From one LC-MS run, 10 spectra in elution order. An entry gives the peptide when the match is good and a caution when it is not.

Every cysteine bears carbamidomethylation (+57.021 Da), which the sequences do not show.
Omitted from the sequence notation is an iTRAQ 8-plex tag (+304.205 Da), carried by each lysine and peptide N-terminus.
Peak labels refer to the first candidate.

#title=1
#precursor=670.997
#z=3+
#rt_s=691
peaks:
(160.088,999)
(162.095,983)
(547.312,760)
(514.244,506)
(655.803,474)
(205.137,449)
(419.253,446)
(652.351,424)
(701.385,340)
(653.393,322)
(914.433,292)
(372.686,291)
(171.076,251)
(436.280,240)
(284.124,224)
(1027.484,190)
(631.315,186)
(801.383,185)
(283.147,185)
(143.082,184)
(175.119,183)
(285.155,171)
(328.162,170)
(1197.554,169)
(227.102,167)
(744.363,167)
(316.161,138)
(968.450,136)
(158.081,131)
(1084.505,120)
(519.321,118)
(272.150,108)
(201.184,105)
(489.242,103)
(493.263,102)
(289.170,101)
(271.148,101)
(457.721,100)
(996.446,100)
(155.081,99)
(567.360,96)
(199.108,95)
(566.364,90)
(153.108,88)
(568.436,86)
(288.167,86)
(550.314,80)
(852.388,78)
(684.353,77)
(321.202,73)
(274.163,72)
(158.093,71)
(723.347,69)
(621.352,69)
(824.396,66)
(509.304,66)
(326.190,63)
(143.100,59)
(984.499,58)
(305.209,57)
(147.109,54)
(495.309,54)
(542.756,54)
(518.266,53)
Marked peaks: 143.082 int(GP[Oxidation]-CO), 155.081 int(PG), 158.093 y1-NH3, 171.076 int(GP[Oxidation]), 175.119 y1, 199.108 int(P[Oxidation]P[Oxidation]-CO), 227.102 int(P[Oxidation]P[Oxidation]), 284.124 int(GP[Oxidation]P[Oxidation]), 316.161 y7++, 372.686 y8++, 419.253 b1, 457.721 y10++, 514.244 y11++, 518.266 y6, 519.321 a2, 542.756 y12++, 547.312 b2, 631.315 y7, 655.803 y14++, 684.353 b4-NH3, 701.385 b4, 744.363 y8, 801.383 y9, 914.433 y10, 984.499 b7, 1027.484 y11, 1084.505 y12, 1197.554 y13
Rank 1: NQPGP[Oxidation]P[Oxidation]GP[Oxidation]P[Oxidation]GP[Oxidation]P[Oxidation]GSAGAR (confidence 0.70); or anything else (confidence 0.30)
Observed mass: 2009.969 Da

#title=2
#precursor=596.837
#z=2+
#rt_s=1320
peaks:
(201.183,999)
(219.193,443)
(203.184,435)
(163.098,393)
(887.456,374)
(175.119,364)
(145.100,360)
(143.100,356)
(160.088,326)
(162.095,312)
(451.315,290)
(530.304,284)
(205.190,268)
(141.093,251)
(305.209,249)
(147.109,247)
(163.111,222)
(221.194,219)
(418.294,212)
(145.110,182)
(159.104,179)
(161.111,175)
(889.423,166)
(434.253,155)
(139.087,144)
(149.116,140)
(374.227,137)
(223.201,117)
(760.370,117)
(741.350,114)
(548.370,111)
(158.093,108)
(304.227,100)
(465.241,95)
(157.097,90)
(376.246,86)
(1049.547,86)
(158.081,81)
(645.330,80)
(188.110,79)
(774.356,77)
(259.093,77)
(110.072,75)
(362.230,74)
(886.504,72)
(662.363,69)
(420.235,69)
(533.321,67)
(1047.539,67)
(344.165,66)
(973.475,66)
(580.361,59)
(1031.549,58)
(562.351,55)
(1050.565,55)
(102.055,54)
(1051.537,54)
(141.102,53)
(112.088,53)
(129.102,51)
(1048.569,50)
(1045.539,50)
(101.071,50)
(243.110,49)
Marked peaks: 101.071 imm(Q), 102.055 imm(E), 112.088 imm(R-NH3), 158.093 y1-NH3, 175.119 y1, 418.294 b1, 530.304 y4, 645.330 y5, 662.363 b3
Rank 1: IEDNQIR with an M+1 precursor (confidence 0.60); or anything else (confidence 0.40)
Observed mass: 1191.659 Da (M+1 peak)

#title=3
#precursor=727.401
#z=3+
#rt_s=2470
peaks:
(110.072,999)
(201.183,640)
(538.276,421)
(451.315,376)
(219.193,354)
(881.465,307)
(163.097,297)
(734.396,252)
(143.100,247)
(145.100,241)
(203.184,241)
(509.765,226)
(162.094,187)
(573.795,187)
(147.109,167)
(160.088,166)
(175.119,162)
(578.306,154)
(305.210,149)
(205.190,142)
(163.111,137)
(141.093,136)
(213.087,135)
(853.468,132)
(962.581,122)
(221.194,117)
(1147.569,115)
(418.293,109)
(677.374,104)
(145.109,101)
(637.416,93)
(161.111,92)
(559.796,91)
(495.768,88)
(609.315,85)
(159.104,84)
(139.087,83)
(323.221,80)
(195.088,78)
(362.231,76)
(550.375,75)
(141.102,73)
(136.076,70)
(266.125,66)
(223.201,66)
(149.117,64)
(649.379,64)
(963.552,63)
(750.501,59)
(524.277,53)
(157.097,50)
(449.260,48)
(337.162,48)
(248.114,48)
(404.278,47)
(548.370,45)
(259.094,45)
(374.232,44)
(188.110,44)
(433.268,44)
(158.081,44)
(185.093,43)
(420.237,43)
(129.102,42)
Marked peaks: 110.072 imm(H), 266.125 int(HGA), 305.210 intact tag, 337.162 int(HGAA), 362.231 b1, 433.268 y5++, 449.260 b2, 451.315 y1, 509.765 b7++, 538.276 b8++, 573.795 b9++, 578.306 b3, 609.315 b10++, 637.416 y3, 649.379 a4, 677.374 b4, 734.396 b5, 750.501 y4, 853.468 a6, 881.465 b6, 962.581 y6
Rank 1: GSEVGFHGAAPDISVK with an M+1 precursor (confidence 0.99)
PTMs: only the fixed ones
Observed mass: 2179.181 Da (M+1 peak)

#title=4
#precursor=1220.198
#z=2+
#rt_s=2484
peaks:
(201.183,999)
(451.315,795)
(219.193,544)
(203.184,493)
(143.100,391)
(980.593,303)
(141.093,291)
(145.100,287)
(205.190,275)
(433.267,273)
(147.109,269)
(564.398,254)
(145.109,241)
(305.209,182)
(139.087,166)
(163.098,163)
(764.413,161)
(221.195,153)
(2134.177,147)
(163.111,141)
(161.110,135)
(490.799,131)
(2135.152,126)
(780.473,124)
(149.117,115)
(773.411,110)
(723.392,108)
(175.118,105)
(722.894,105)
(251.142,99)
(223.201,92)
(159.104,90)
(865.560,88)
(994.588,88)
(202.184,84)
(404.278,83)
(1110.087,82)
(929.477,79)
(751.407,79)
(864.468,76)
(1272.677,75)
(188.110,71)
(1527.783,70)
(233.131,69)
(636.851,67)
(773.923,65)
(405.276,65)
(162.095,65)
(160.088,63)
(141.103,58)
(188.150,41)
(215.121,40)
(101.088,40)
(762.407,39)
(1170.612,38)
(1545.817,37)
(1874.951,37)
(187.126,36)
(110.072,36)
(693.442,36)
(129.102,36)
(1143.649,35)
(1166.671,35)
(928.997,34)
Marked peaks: 305.209 intact tag, 405.276 a1, 433.267 b1, 451.315 y1, 564.398 y2, 693.442 y3, 722.894 b7++, 723.392 b7++ iso1, 764.413 b8-H2O++, 773.411 b8++, 780.473 y4, 864.468 b10-H2O++, 865.560 b2, 928.997 b11-H2O++, 929.477 b11-NH3++, 980.593 b3, 994.588 y6, 1143.649 b4, 1166.671 y8, 1272.677 b5, 1545.817 b8, 1874.951 b11
Rank 1: QKDYETATLSEIK with an M+1 precursor (confidence 0.99)
PTMs: only the fixed ones
Observed mass: 2438.381 Da (M+1 peak)

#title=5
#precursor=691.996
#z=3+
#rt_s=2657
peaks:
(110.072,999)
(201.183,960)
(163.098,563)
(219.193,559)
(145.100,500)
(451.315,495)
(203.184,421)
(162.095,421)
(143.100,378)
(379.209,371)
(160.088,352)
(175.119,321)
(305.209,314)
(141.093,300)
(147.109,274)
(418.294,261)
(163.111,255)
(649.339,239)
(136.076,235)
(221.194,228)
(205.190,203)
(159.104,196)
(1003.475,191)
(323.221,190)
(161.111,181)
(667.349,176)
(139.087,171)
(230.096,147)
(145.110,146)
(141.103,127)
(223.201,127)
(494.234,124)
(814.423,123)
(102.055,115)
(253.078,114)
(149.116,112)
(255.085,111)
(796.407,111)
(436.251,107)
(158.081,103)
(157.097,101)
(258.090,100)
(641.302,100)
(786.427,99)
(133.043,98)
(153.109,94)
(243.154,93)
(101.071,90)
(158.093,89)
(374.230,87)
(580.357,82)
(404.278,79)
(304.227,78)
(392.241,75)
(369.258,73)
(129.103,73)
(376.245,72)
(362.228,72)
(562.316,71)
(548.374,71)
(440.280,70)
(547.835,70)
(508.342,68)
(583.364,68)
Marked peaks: 110.072 imm(H), 133.043 imm(C(cam)), 158.093 y1-NH3, 175.119 y1, 305.209 intact tag, 379.209 y3, 392.241 b1, 494.234 y4, 562.316 b3-H2O, 641.302 y5, 649.339 b4-H2O, 667.349 b4, 786.427 a5, 796.407 b5-H2O, 814.423 b5, 1003.475 y9
Rank 1: STSSFPCPAGHFN[Deamidated]GFR (confidence 0.99)
PTMs: deamidation on N13
Observed mass: 2072.966 Da

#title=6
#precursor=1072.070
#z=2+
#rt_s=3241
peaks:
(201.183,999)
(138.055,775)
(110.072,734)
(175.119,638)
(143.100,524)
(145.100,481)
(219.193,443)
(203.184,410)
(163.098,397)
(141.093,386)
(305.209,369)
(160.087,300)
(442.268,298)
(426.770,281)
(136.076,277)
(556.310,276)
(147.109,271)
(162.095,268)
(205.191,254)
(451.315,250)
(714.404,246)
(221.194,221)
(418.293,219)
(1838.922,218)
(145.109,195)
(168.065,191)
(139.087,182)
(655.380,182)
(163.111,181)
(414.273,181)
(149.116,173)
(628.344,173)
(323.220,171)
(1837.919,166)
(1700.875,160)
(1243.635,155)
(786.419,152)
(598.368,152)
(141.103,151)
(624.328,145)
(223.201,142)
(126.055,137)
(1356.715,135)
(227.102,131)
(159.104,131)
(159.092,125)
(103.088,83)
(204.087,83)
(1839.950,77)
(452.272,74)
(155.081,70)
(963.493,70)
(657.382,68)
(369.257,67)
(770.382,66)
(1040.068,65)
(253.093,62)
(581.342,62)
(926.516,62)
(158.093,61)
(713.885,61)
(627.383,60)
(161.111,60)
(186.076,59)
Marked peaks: 110.072 imm(H), 158.093 y1-NH3, 159.092 imm(W), 175.119 y1, 305.209 intact tag, 369.257 y3-H2O, 414.273 a1, 442.268 b1, 556.310 b2, 581.342 y5-NH3, 598.368 y5, 627.383 a3, 655.380 b3, 786.419 b4, 926.516 y8, 1243.635 y11, 1356.715 y12, 1700.875 y15, 1837.919 b14-NH3, 1838.922 b14-NH3 iso1
Rank 1: HNVMISTEWAAPNVLR with an M+1 precursor (confidence 0.99)
PTMs: only the fixed ones
Observed mass: 2142.125 Da (M+1 peak)

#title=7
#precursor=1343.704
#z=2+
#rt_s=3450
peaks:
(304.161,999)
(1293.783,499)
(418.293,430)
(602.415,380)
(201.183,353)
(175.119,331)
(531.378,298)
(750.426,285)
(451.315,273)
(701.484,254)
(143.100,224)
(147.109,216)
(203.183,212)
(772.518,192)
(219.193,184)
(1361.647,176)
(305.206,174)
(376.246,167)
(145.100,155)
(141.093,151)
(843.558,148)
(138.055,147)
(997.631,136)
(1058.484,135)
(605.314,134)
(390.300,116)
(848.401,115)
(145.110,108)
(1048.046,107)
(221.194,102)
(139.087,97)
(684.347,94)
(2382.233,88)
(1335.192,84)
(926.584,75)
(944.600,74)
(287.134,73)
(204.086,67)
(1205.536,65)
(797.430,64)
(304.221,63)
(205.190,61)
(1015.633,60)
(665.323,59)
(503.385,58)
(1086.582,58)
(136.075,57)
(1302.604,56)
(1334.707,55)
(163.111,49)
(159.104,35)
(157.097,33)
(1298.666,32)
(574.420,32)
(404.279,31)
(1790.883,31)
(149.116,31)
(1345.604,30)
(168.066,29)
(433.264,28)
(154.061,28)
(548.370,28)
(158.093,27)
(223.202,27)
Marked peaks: 158.093 y1-NH3, 175.119 y1, 287.134 y2-NH3, 304.161 y2, 390.300 a1, 418.293 b1, 503.385 a2, 531.378 b2, 574.420 a3, 602.415 b3, 665.323 y5, 701.484 b4, 772.518 b5, 843.558 b6, 926.584 b7-H2O, 944.600 b7, 997.631 b8-H2O, 1015.633 b8, 1334.707 prec-NH3++, 1361.647 y11, 2382.233 b20
Rank 1: LLAVAATAPPDAPNREEVFDER with an M+1 precursor (confidence 0.95)
PTMs: only the fixed ones
Observed mass: 2685.393 Da (M+1 peak)

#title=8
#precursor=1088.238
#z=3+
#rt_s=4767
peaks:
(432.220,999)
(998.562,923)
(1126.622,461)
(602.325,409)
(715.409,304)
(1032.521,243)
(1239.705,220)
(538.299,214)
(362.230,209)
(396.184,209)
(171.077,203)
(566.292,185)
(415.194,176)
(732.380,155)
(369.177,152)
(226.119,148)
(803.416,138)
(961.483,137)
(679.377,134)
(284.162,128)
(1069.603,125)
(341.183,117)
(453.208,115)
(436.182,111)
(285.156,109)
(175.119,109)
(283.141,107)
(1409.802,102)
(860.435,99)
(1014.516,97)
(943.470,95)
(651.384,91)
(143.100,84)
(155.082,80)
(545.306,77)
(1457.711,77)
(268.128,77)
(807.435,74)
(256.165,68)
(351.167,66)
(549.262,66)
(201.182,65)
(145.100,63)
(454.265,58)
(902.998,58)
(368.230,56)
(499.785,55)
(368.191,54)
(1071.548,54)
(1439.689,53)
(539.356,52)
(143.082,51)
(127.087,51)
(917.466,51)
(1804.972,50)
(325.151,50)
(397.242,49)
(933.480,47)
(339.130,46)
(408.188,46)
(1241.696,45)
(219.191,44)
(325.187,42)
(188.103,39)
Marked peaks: 175.119 y1, 943.470 b6, 1014.516 b7, 1071.548 b8
Rank 1: FISGSM[Oxidation]AGATAQTFIYPMEVMKTR with an M+1 precursor (confidence 0.55); or anything else (confidence 0.45)
Observed mass: 3261.692 Da (M+1 peak)

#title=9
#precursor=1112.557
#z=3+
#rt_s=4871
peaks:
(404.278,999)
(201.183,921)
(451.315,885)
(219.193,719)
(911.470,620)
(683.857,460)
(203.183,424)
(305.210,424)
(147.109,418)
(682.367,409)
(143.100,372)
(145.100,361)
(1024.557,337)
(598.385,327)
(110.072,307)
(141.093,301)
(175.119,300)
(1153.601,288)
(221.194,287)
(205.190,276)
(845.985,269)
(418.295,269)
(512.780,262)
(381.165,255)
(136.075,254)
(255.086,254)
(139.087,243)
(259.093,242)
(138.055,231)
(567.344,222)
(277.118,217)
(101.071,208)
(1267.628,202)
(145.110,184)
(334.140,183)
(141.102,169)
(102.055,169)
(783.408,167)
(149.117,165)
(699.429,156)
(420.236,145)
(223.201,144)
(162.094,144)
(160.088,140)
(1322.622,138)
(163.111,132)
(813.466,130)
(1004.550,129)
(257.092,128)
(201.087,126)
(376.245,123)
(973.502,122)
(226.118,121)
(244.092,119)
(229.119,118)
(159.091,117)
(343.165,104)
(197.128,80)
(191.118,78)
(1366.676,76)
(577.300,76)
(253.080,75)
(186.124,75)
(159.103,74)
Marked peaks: 101.071 imm(Q), 102.055 imm(E), 136.075 imm(Y), 305.210 intact tag, 334.140 int(FEG), 404.278 b1, 451.315 y1, 567.344 b2, 598.385 y2, 682.367 b3, 699.429 y3, 783.408 b4, 813.466 y4, 911.470 b5, 973.502 y5, 1024.557 b6, 1153.601 b7, 1267.628 b8, 1322.622 y8
Rank 1: VYDTQLENVEAFEGLSDFCNTFK with an M+1 precursor (confidence 0.99)
PTMs: only the fixed ones
Observed mass: 3334.649 Da (M+1 peak)

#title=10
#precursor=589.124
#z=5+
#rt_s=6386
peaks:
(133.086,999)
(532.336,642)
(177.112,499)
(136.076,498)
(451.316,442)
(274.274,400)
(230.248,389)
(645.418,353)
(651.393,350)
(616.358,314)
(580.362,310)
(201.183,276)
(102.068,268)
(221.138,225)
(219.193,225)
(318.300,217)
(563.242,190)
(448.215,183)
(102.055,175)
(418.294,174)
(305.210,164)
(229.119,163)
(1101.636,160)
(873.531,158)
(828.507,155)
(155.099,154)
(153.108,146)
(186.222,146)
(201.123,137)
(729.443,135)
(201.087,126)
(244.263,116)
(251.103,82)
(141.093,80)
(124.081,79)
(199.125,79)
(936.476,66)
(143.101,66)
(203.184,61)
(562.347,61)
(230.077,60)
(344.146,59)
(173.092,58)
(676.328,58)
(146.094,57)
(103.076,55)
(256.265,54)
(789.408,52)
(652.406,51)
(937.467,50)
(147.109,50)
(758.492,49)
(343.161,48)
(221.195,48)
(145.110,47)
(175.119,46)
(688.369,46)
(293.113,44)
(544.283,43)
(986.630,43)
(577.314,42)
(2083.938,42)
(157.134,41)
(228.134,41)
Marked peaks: 102.055 imm(E), 136.076 imm(Y), 305.210 intact tag, 343.161 int(LDN), 344.146 int(DLD), 418.294 b1, 451.316 y1, 532.336 b2, 562.347 y2-H2O, 580.362 y2, 645.418 b3, 651.393 y3, 758.492 b4, 873.531 b5, 1101.636 b7
Rank 1: LNLLDLDYELAEQLDNIAEK with an M+1 precursor (confidence 0.75); or LNLLDLDYELAEQLDN[Deamidated]IAEK (confidence 0.10); or LNLLDLDYELAEQ[Deamidated]LDNIAEK (confidence 0.05)
Deamidation and a 13C precursor both add about 1 Da.
Observed mass: 2940.584 Da (M+1 peak)

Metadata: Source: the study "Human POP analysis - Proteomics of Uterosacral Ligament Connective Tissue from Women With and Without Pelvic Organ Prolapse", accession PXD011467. The material is from Homo sapiens. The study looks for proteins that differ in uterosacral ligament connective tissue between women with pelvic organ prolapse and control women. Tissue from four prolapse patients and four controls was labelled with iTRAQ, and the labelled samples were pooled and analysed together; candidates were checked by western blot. Recorded for this sample: material: uterosacral ligament connective tissue. Enzymatic digestion was performed using trypsin. The mass spectrometer used for acquisition was Q Exactive.